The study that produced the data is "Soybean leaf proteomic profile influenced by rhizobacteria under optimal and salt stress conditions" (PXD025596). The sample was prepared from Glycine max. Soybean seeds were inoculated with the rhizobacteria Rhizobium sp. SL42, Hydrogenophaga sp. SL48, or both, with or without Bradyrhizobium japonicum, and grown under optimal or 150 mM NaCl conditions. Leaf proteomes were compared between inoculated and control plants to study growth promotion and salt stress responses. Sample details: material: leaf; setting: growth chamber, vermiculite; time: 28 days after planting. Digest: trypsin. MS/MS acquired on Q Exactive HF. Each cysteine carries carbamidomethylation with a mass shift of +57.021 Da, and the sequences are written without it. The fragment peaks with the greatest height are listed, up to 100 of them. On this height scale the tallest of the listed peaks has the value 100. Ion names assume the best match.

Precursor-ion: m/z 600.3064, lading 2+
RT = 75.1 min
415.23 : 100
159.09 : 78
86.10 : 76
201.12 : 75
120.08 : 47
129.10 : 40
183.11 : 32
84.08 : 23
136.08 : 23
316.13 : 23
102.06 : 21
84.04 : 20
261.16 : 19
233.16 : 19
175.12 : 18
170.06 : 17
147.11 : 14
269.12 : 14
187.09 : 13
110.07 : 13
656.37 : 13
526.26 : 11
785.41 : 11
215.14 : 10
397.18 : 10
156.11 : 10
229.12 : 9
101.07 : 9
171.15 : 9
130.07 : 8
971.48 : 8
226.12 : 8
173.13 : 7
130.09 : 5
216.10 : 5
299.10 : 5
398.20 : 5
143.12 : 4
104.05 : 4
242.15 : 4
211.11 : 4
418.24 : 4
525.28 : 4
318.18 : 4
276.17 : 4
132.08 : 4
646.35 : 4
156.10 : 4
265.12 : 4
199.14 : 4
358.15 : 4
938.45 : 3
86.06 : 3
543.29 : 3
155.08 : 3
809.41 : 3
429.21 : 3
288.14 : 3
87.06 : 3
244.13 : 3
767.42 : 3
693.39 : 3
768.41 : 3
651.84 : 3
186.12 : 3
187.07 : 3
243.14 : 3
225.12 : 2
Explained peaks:
147.11 → y1
261.16 → y2
318.18 → y3
415.23 → y4
543.29 → y5
656.37 → y6
785.41 → y7
971.48 → y8
229.12 → b2
129.10 → y1-H2O
130.09 → y1-NH3
244.13 → y2-NH3
398.20 → y4-NH3
526.26 → y5-NH3
767.42 → y7-H2O
211.11 → b2-H2O
397.18 → b3-H2O
102.06 → a1
201.12 → a2
155.08 → int PG
215.14 → int EL-CO
225.12 → int EL-H2O
226.12 → int QP
242.15 → int LQ
243.14 → int EL
269.12 → int PGN
288.14 → int WE-CO
316.13 → int WE
429.21 → int WEL
84.04 → imm E-H2O
84.08 → imm K-NH3
86.10 → imm L/I
87.06 → imm N
101.07 → imm Q
159.09 → imm W
Assignment: EVWELQPGNK [very strong, 99%]
Modifications: none | Elemental formula: C54H82N14O17 | Explained intensity: 69% | Bond coverage: 8 of 9 | Source protein: Aspartyl aminopeptidase (LOC100781379, I1KC56) | Protein positions: 47-56 | Protein's organism: Glycine max | Order not shown by the fragments: E1-V2
Likely co-fragmented peptide: FLEYLDKDR/2 at m/z 599.81, with y1 175.12, y3 418.24, y5 646.35, y6 809.41, y7 938.45